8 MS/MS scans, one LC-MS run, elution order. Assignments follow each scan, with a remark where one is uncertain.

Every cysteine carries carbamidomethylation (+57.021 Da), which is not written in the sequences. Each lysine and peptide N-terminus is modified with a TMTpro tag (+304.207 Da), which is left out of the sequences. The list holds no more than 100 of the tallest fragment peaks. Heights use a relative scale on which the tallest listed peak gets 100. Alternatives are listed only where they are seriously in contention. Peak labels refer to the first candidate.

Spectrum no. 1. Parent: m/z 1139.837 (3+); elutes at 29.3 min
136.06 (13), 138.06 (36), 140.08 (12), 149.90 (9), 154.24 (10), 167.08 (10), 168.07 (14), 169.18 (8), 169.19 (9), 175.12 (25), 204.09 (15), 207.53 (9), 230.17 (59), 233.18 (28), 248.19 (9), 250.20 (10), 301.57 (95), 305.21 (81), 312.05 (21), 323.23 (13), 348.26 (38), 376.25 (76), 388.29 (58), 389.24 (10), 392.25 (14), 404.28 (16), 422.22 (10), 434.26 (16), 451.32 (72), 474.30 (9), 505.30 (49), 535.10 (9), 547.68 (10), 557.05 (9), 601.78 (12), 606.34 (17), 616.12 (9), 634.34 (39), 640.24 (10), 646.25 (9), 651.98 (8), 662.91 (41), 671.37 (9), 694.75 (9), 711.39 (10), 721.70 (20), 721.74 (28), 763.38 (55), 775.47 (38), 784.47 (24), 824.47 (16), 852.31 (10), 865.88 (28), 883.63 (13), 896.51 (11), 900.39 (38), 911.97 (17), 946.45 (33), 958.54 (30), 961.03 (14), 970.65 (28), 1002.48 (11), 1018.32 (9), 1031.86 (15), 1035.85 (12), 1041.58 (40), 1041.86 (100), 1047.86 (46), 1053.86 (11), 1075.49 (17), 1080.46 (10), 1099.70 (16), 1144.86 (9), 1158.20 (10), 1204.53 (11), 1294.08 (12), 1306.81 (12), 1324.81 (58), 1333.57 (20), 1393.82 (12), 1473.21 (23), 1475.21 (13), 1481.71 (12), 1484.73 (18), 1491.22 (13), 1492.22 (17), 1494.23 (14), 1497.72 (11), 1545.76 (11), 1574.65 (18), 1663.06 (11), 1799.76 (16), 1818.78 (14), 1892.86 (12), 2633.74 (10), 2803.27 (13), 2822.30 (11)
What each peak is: 305.21 intact tag, 376.25 b1, 451.32 y1, 1324.81 y6, 763.38 b4, 505.30 b2, 662.91 y6^2, 634.34 b3, 348.26 a1, 775.47 y8-H3PO4^2, 946.45 b7-H3PO4, 970.65 y3, 1333.57 b10-H3PO4, 1075.49 b8-H3PO4, 606.34 a3, 1099.70 y4, 883.63 y2, 1306.81 y6-H2O, 1204.53 b9-H3PO4
Putative peptide: AEEEGGS[Phospho]EEEGS[Phospho]DRS[Phospho]PQESKK, probability 95%

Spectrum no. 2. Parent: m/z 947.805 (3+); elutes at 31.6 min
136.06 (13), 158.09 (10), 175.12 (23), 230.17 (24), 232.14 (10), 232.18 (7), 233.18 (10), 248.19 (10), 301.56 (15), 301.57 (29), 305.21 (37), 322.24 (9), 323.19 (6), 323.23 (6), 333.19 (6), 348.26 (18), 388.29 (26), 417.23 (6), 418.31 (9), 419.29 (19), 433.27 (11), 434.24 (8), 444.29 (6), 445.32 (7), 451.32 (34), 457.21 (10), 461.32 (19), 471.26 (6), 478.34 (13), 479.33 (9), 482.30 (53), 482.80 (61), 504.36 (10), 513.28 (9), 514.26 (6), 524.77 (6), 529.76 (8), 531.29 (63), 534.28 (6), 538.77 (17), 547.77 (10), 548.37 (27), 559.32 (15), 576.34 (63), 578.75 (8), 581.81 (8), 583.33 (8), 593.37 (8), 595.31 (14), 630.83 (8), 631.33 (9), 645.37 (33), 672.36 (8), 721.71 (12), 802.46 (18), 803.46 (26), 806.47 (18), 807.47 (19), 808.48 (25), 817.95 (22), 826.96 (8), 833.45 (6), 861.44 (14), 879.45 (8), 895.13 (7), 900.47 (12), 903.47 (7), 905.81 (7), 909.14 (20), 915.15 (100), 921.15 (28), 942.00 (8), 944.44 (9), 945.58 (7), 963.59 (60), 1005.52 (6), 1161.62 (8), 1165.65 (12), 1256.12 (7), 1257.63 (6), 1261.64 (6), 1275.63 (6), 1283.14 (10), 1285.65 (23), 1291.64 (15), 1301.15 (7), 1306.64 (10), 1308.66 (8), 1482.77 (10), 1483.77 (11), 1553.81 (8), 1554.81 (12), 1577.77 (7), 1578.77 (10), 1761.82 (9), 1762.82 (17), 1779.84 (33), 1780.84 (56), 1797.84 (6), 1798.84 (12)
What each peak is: 576.34 b2, 531.29 y5, 482.80 y6^2 M+1, 963.59 y6, 1780.84 b14-H3PO4 M+1, 482.30 y6^2, 305.21 intact tag, 1779.84 b14-H3PO4, 645.37 b3-H3PO4, 175.12 y1, 461.32 b1, 538.77 b7-H3PO4^2, 559.32 b2-NH3, 861.44 b5-H3PO4, 595.31 b8-H3PO4^2, 1165.65 y8, 1554.81 y12 M+1, 1483.77 y11 M+1, 232.14 y2, 1578.77 b12-H3PO4 M+1, 158.09 y1-NH3, 1482.77 y11, 631.33 b9-H3PO4^2 M+1, 513.28 y5-H2O, 583.33 y8^2, 1553.81 y12, 434.24 y4, 630.83 b9-H3PO4^2, 578.75 b7-H2O^2, 1577.77 b12-H3PO4, 945.58 y6-H2O, 333.19 y3, 323.19 b3-H3PO4^2, 514.26 y5-NH3
Putative peptide: RDS[Phospho]SESQLASTESDKPTTGR as its M+1 isotope, probability 70%; alternatively RDSSES[Phospho]QLASTESDKPTTGR as its M+1 isotope, probability 25%

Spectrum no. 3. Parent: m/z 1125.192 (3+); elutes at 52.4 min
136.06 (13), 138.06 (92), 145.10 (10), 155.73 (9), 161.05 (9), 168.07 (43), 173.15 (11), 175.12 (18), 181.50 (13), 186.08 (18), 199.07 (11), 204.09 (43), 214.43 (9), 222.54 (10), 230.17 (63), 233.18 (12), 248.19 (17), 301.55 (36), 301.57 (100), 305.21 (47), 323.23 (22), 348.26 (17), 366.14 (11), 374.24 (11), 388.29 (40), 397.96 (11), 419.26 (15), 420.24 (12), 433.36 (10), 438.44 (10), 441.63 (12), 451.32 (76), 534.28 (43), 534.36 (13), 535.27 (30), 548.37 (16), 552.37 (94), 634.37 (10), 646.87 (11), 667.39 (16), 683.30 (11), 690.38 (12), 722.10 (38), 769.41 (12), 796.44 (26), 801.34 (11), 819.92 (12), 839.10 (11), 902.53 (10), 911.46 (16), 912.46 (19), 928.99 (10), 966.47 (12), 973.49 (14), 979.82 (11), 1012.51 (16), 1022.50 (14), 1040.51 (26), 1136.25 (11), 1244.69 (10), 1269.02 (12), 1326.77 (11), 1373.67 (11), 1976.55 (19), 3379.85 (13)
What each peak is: 552.37 y2, 451.32 y1, 305.21 intact tag, 534.28 b2, 796.44 y4, 1040.51 y6, 912.46 y5 M+1, 911.46 y5, 667.39 y3, 419.26 b1, 1022.50 y6-H2O, 534.36 y2-H2O, 690.38 b4
Putative peptide: NDGVKES[Phospho]S[Phospho]ESTNTTIEDEDTK as its M+2 isotope, probability 10%; alternatively NDGVKES[Phospho]SES[Phospho]TNTTIEDEDTK as its M+2 isotope, probability 10%; alternatively NDGVKESSESTNT[Phospho]T[Phospho]IEDEDTK as its M+2 isotope, probability 10%; alternatively NDGVKESS[Phospho]ES[Phospho]TNTTIEDEDTK as its M+2 isotope, probability 10%

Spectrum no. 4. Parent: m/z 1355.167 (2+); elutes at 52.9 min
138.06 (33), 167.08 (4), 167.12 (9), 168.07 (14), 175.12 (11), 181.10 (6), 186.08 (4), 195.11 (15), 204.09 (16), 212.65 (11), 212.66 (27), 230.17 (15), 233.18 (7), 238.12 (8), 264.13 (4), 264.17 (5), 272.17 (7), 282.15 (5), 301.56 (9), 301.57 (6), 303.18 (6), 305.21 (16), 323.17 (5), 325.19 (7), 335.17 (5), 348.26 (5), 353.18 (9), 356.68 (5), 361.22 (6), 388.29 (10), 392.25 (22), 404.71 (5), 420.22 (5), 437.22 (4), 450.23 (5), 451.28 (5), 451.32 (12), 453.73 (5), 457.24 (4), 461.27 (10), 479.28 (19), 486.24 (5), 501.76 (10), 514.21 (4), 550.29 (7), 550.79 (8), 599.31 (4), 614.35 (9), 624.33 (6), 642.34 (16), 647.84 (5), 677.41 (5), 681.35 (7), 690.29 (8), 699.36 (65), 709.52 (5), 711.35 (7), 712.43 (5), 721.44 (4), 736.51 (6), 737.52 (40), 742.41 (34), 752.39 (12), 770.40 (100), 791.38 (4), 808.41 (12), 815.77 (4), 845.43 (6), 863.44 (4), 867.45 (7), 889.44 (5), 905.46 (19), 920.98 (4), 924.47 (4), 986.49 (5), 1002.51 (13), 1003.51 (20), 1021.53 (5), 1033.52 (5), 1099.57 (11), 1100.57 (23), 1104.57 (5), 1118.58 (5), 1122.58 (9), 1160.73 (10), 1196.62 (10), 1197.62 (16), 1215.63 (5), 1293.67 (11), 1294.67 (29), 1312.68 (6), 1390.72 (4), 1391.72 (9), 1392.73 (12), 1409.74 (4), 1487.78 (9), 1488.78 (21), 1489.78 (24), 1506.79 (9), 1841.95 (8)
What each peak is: 770.40 b5, 699.36 b4, 742.41 a5, 1294.67 y13-H3PO4 M+1, 1489.78 y15-H3PO4 M+2, 1100.57 y11-H3PO4 M+1, 392.25 b1, 1488.78 y15-H3PO4 M+1, 1003.51 y10-H3PO4 M+1, 479.28 b2, 905.46 y9-H3PO4, 642.34 b3, 305.21 intact tag, 1197.62 y12-H3PO4 M+1, 1002.51 y10-H3PO4, 808.41 y8-H3PO4, 752.39 b5-H2O, 1392.73 y14-H3PO4 M+2, 1099.57 y11-H3PO4, 175.12 y1, 1293.67 y13-H3PO4, 1196.62 y12-H3PO4, 461.27 b2-H2O, 1487.78 y15-H3PO4, 353.18 int APPS, 614.35 a3, 1122.58 b9, 1391.72 y14-H3PO4 M+1, 681.35 b4-H2O, 711.35 y7-H3PO4, 867.45 b6, 624.33 b3-H2O, 303.18 y2, 323.17 int PPQ, 451.28 a2, 1104.57 b9-H2O, 486.24 y5-H3PO4, 282.15 int PPS, 450.23 int PPSAP, 420.22 int PPPQ, 1033.52 b8-H2O, 1390.72 y14-H3PO4, 437.22 int PPQGG, 264.13 int PPS-H2O
Putative peptide: SSYGAPPSAPPPPPPPPPQGGS[Phospho]QR as its M+2 isotope, probability 99%

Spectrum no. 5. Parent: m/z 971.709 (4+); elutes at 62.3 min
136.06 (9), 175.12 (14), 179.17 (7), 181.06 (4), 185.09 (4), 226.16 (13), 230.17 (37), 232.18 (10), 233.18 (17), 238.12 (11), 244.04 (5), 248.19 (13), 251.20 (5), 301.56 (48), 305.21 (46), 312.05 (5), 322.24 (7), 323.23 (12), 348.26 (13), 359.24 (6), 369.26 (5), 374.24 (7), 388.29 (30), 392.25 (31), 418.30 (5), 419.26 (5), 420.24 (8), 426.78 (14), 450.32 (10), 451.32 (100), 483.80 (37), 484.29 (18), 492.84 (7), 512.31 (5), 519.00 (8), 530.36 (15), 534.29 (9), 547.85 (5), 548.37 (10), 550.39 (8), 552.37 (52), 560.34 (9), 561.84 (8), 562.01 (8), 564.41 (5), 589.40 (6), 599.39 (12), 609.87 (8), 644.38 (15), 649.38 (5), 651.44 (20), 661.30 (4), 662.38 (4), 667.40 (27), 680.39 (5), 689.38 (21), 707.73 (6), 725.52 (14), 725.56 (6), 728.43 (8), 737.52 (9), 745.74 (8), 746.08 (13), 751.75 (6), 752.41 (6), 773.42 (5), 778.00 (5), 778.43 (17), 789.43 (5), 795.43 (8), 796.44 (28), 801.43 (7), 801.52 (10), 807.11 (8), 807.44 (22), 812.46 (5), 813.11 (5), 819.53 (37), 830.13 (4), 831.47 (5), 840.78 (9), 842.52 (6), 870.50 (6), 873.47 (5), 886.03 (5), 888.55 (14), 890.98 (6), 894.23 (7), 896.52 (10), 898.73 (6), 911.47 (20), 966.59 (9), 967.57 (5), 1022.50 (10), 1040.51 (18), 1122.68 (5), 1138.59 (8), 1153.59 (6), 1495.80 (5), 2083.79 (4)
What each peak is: 451.32 y1, 552.37 y2, 305.21 intact tag, 483.80 b3^2, 796.44 y4, 667.40 y3, 911.47 y5, 1040.51 y6, 778.43 y4-H2O, 1022.50 y6-H2O, 966.59 b3, 737.52 b1, 519.00 b6^3, 561.84 b5^2, 562.01 b7^3, 1153.59 y7, 842.52 b7^2, 589.40 int GVK, 1122.68 b5, 649.38 y3-H2O, 778.00 b6^2, 369.26 b1^2, 886.03 b8^2, 512.31 b4^2
Putative peptide: KNDGVKESS[Phospho]ES[Phospho]T[Phospho]NTTIEDEDTK, probability 15%; alternatively KNDGVKESSES[Phospho]T[Phospho]NT[Phospho]TIEDEDTK, probability 10%; alternatively KNDGVKESS[Phospho]ES[Phospho]TNT[Phospho]TIEDEDTK, probability 10%; alternatively KNDGVKESSES[Phospho]T[Phospho]NTT[Phospho]IEDEDTK, probability 10%

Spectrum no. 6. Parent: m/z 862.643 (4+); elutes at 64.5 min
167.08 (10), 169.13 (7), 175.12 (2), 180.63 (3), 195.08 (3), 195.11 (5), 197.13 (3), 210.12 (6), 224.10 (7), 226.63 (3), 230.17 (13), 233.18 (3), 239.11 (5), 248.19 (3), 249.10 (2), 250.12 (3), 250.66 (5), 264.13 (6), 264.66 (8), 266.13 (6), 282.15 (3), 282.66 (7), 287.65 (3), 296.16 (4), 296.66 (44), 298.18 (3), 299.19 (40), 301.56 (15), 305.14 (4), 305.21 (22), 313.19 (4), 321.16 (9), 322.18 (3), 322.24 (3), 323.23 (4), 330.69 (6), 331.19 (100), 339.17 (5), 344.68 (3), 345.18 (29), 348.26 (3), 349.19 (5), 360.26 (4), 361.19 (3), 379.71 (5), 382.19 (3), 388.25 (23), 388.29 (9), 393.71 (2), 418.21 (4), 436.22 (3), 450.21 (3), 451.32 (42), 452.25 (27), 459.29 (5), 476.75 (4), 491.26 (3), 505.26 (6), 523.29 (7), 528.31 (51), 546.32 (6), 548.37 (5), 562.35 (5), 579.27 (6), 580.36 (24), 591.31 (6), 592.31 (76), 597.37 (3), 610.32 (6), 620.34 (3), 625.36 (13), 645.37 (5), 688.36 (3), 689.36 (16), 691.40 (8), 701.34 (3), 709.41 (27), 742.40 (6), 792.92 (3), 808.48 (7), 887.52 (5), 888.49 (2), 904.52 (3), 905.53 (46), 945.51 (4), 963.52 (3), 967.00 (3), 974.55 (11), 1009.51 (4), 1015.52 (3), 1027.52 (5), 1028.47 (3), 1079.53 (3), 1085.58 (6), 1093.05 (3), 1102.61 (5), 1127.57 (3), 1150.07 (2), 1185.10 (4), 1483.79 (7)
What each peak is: 592.31 b3-H3PO4, 905.53 y5, 451.32 y1, 709.41 y3, 452.25 b1, 580.36 y2, 305.21 intact tag, 689.36 b4-H3PO4, 974.55 y6-H3PO4, 691.40 y3-H2O, 1483.79 y10-H3PO4, 523.29 b2, 808.48 y4, 264.13 int PPS-H2O, 742.40 y10-H3PO4^2, 562.35 y2-H2O, 459.29 b2-CH4SO, 339.17 int PPSG, 887.52 y5-H2O, 1027.52 b8-H3PO4, 1102.61 y7-H3PO4, 382.19 int PFH, 792.92 y11-H3PO4^2, 620.34 y8-H3PO4^2, 436.22 int PPPSG, 282.15 int PPS
Putative peptide: M[Oxidation]AS[Phospho]PPPSGPPS[Phospho]AAHTPFHQS[Phospho]PVEEK, probability 60%; alternatively M[Oxidation]AS[Phospho]PPPSGPPSAAHT[Phospho]PFHQS[Phospho]PVEEK, probability 30%

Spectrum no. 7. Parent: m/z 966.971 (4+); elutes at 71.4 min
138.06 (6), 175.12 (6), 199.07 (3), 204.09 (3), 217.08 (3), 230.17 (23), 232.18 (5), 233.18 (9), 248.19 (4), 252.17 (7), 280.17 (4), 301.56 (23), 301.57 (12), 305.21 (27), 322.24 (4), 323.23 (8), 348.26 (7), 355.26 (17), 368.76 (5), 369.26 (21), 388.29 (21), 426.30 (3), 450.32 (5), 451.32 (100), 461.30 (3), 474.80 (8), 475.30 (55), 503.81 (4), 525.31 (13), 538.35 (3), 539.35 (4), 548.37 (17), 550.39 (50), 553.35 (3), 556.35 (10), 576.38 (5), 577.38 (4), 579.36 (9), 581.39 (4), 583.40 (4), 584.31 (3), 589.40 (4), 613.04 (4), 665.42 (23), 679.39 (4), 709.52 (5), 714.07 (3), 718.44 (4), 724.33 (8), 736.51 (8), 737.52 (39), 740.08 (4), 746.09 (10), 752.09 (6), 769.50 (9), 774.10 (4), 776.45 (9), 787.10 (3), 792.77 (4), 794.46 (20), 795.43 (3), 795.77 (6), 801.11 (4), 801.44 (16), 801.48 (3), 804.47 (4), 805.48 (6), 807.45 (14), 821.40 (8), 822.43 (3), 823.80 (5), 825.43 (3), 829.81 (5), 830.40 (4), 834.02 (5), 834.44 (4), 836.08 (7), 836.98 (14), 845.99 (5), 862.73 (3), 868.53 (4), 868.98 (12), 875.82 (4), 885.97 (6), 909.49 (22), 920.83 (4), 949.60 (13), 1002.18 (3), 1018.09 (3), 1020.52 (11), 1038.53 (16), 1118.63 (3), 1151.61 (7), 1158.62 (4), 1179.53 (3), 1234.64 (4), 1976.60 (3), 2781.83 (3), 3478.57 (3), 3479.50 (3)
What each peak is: 451.32 y1, 475.30 b3^2, 550.39 y2, 737.52 b1, 305.21 intact tag, 665.42 y3, 909.49 y5, 369.26 b1^2, 794.46 y4, 1038.53 y6, 949.60 b3, 1020.52 y6-H2O, 556.35 b7^3, 776.45 y4-H2O, 769.50 b6^2, 1151.61 y7, 834.02 b7^2, 709.52 a1, 589.40 int GVK, 830.40 int KES[Phospho]T, 1234.64 y8-H3PO4, 503.81 b4^2, 868.53 b8-H3PO4^2, 718.44 int GVKE, 553.35 b5^2, 801.48 int PDGVK
Putative peptide: KPDGVKES[Phospho]TES[Phospho]SNTT[Phospho]IEDEDVK, probability 15%; alternatively KPDGVKES[Phospho]TESS[Phospho]NTT[Phospho]IEDEDVK, probability 10%; alternatively KPDGVKES[Phospho]TES[Phospho]S[Phospho]NTTIEDEDVK, probability 10%; alternatively KPDGVKES[Phospho]T[Phospho]ESSNTT[Phospho]IEDEDVK, probability 10%

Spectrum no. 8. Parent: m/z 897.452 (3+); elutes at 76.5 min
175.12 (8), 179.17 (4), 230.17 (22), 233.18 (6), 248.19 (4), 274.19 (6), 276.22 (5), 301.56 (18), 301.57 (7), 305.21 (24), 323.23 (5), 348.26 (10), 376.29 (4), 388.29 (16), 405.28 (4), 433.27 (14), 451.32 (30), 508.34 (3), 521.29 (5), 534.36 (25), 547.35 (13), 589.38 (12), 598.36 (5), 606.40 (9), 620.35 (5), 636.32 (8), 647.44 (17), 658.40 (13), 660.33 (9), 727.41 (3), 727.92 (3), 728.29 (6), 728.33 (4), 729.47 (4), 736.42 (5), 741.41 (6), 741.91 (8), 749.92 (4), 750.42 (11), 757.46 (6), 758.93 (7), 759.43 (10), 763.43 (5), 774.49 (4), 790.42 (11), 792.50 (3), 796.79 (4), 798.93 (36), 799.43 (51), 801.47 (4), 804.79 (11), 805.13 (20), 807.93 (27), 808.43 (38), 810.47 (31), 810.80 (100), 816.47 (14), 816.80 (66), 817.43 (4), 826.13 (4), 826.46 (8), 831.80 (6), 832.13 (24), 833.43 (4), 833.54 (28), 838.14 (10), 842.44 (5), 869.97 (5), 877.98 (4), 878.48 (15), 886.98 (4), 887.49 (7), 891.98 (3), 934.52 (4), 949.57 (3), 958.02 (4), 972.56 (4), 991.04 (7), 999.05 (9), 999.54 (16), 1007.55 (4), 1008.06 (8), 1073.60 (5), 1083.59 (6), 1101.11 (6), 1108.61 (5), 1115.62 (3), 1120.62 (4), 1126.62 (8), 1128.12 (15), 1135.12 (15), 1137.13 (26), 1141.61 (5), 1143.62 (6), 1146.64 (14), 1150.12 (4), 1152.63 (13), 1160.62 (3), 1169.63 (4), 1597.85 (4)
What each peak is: 808.43 b11-H3PO4^2 M+1, 451.32 y1, 807.93 b11-H3PO4^2, 534.36 y2-CH4SO, 305.21 intact tag, 647.44 y3-CH4SO, 433.27 b1, 658.40 b3-H3PO4, 589.38 b2, 750.42 b10-H3PO4^2, 757.46 b4-H3PO4, 598.36 y2, 972.56 b6-H3PO4, 405.28 a1, 792.50 y4-H2O
Putative peptide: QRS[Phospho]VSQERLEDS[Phospho]VLM[Oxidation]K as its M+1 isotope, probability 65%; alternatively QRSVS[Phospho]QERLEDS[Phospho]VLM[Oxidation]K as its M+1 isotope, probability 15%

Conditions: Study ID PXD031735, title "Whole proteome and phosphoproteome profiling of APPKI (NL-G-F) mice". The material is from Mus musculus. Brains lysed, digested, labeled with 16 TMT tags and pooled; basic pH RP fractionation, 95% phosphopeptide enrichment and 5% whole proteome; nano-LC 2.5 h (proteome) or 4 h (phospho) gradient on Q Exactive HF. Sample conditions: material: brain. The proteins had been digested by trypsin. The fragmentation method was HCD, and the measurements were made on Q Exactive HF.